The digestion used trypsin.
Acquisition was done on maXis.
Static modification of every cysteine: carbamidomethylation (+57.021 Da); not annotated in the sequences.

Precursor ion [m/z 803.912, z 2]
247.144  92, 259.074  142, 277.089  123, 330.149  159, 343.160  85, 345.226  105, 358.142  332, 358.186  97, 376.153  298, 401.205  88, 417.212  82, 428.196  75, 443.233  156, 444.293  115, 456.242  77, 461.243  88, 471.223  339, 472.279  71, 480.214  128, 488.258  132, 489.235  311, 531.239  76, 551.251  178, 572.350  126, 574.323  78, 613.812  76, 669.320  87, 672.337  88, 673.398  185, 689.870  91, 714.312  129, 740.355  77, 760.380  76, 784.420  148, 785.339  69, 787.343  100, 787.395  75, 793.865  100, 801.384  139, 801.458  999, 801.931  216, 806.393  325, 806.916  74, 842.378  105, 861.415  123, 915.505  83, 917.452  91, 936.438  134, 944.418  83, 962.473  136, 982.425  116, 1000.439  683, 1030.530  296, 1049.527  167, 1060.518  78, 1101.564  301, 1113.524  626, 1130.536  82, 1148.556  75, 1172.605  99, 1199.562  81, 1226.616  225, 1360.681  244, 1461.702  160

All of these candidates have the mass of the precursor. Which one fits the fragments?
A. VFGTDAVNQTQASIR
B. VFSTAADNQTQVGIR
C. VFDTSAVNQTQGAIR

VFSTAADNQTQVGIR, labeled B.

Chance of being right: 99%
Peaks accounted for:
| m/z | ion |
|---|---|
| 247.144 | b2 |
| 345.226 | y3 |
| 417.212 | b4-H2O |
| 444.293 | y4 |
| 572.350 | y5 |
| 672.337 | y13-NH3(2+) |
| 673.398 | y6 |
| 801.458 | y7 |
| 915.505 | y8 |
| 1030.530 | y9 |
| 1101.564 | y10 |
| 1172.605 | y11 |
| 1360.681 | y13 |